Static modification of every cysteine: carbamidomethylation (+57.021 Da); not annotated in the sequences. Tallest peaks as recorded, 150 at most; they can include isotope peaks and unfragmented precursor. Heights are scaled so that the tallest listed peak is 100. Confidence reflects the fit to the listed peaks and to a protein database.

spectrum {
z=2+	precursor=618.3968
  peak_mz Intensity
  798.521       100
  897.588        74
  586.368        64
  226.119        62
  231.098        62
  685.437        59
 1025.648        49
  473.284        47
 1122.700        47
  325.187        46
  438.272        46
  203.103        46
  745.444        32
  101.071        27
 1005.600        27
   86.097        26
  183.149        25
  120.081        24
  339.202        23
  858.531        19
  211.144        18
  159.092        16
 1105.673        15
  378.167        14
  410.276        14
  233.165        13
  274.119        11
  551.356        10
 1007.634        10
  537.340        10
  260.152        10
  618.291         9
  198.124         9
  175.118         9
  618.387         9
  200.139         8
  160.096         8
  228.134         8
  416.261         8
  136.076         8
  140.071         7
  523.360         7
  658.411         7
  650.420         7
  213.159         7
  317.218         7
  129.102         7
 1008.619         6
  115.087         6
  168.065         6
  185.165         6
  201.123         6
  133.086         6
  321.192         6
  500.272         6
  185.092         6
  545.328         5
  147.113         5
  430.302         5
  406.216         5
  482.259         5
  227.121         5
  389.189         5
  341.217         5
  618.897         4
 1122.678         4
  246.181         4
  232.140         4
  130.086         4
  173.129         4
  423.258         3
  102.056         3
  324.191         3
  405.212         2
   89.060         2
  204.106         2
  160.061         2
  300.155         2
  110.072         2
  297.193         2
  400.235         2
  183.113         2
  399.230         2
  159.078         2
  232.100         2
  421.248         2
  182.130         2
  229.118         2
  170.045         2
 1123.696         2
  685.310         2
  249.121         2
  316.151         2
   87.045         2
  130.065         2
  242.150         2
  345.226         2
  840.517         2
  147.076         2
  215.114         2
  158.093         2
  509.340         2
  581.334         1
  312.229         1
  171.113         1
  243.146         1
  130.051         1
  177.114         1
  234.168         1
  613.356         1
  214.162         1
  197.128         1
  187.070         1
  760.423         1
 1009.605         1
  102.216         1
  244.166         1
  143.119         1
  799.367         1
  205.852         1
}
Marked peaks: 175.118 is y1 +R, 232.140 is y2 +G, 345.226 is y3 +L, 416.261 is y4 +A, 473.284 is y5 +G, 586.368 is y6 +I, 685.437 is y7 +V, 798.521 is y8 +L, 897.588 is y9 +V, 1025.648 is y10 +Q, 1122.700 is y11 +P, 211.144 is b2 +LP, 339.202 is b3 +Q, 438.272 is b4 +V, 551.356 is b5 +L, 650.420 is b6 +V, 158.093 is y1-NH3, 215.114 is y2-NH3, 1008.619 is y10-NH3, 1105.673 is y11-NH3, 321.192 is b3-H2O, 421.248 is b4-NH3, 183.149 is a2, 410.276 is a4, 523.360 is a5, 143.119 is internal IG-CO, 171.113 is internal IG, 185.165 is internal VL-CO, 198.124 is internal PQ-CO, 200.139 is internal QV-CO, 213.159 is internal VL, 226.119 is internal PQ, 228.134 is internal QV, 242.150 is internal IGA, 312.229 is internal VLV, 325.187 is internal PQV, 341.217 is internal QVL, 537.340 is internal PQVLV, 86.097 is Imm-L/I, 101.071 is Imm-Q, 214.162 is internal VL iso1, 227.121 is internal PQ iso1, 1123.696 is y11 iso1
Top candidate: LPQVLVIGALGR
Match confidence: 99%
Elemental formula: C57H102N16O14; Monoisotopic mass: 1234.7761 Da; Bonds covered: 11 of 11; Residues the ladder does not order: none

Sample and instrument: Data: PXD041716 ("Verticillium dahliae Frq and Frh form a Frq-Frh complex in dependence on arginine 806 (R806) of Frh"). Species: Verticillium dahliae JR2. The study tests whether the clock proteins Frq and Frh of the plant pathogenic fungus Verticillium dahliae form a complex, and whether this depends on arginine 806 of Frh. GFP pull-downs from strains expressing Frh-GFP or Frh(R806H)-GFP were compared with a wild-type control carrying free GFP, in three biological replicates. Sample details: strain: JR2; material: mycelium; medium: simulated xylem medium; time: 2 days; extract: GFP pull-down eluate. The digest was prepared with trypsin. The spectra were recorded on Q Exactive HF. Charge deconvolution was applied to those fragments whose charge was readable.